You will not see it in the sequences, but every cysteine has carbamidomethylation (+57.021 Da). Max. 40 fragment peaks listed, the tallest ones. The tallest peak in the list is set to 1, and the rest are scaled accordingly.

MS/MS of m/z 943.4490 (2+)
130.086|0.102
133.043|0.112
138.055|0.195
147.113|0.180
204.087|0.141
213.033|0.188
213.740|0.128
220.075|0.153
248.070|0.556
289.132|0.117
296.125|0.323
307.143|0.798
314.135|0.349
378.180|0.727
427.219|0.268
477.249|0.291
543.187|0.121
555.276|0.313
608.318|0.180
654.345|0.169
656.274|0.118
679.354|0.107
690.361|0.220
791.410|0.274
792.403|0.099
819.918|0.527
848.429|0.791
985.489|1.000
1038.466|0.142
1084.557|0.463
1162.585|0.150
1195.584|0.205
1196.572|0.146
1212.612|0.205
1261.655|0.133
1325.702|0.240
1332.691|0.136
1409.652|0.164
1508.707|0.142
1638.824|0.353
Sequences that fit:
* SCPSELQVHGTGGVVACK - 0.99
Elemental formula: C77H128N24O27S2; Monoisotopic mass: 1884.8822 Da; Precursor error: +0.7 ppm; Bonds covered: 12 of 17; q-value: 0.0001; Precursor neutral mass: 1884.883 Da; Residues the ladder does not order: S1-C2, P3-E5, G12-V14
Assigned peaks: 130.086 y1-17 | 133.043 imm C(cam) | 147.113 y1 | 220.075 a2 | 248.070 b2 | 289.132 y2-18 | 296.125 internal-PSE-18 | 307.143 y2 | 314.135 internal-PSE | 378.180 y3 | 427.219 internal-PSEL | 477.249 y4 | 543.187 b5-18 | 555.276 internal-PSELQ | 654.345 y13-18^2+ | 656.274 b6-18 | 690.361 y7 | 791.410 y8 | 819.918 y16^2+ | 848.429 y9 | 985.489 y10 | 1038.466 b9 | 1084.557 y11 | 1195.584 y12-17 | 1212.612 y12 | 1325.702 y13 | 1409.652 b14 | 1508.707 b15 | 1638.824 y16

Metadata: In terms of species, the sample is from Dreissena polymorpha. The proteins were cleaved with trypsin. What were the spectra measured on? Q Exactive HF.